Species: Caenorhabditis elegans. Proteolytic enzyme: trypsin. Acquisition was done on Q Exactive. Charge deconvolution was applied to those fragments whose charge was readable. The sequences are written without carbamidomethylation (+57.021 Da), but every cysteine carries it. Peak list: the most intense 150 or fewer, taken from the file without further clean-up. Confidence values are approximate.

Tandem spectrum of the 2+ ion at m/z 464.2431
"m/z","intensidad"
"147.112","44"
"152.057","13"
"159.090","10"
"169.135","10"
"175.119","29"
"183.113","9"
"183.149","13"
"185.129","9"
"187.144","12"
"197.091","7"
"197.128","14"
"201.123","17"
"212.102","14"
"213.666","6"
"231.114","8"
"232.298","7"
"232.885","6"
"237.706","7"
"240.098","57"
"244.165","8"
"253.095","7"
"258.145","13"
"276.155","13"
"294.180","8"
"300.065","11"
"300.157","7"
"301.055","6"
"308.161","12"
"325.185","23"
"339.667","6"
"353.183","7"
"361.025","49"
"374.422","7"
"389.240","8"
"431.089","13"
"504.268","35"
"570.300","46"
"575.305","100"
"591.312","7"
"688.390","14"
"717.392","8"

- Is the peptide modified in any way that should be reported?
  Yes, report cyclisation to pyroglutamate on the N-terminus.

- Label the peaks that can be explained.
  147.11: y1, 185.13: internal-IA, 212.10: a2, 240.10: b2, 258.15: y2-H2O, 276.16: y2, 300.16: internal-IAD, 325.19: a3, 353.18: b3, 389.24: y3, 504.27: y4, 575.31: y5, 688.39: y6

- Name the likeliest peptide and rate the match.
  - [-17.0265]-QQIADIEK: 99%

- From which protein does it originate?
  Pre-mRNA-splicing factor 8 homolog (prp-8, P34369), residues 2017 to 2024.

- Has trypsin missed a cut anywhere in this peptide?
  None present.